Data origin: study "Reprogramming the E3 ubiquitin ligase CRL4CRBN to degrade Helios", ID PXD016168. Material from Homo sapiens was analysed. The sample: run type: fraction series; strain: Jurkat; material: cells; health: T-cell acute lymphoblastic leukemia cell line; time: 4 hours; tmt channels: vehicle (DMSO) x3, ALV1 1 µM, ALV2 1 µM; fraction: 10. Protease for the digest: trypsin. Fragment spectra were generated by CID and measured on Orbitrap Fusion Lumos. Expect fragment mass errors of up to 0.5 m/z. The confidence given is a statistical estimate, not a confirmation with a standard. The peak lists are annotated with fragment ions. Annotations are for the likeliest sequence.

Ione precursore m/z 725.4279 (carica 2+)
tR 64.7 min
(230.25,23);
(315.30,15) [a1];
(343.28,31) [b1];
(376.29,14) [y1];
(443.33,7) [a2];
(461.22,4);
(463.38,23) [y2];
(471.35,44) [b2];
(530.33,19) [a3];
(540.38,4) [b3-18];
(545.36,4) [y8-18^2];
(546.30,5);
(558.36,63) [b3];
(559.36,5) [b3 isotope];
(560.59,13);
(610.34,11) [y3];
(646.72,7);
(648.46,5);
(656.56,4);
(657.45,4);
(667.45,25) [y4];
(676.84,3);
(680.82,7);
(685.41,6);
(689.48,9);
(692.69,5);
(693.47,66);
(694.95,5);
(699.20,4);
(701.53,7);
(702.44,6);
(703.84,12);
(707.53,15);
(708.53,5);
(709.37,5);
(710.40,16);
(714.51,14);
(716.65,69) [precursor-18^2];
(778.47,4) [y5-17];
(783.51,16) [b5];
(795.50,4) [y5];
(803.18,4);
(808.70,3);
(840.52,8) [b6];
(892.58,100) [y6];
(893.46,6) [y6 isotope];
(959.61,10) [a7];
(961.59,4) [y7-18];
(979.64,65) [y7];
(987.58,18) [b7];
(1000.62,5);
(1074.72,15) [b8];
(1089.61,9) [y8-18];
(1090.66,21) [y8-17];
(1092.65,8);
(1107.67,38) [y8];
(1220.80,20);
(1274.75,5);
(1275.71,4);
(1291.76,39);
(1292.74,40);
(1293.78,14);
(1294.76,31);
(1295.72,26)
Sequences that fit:
1) (tmt)-LQSPQGFSK(tmt) (99%)
PTMs: a TMT 6/10/11-plex tag on the N-terminus and a TMT 6/10/11-plex tag on K9; Calculated monoisotopic mass: 1448.8393 Da; Bond coverage: 8 of 8; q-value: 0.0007; From protein: Mitochondrial S-adenosylmethionine carrier protein (SLC25A26, Q70HW3); Location: 34-42; Species: Homo sapiens; Measured neutral mass: 1448.841 Da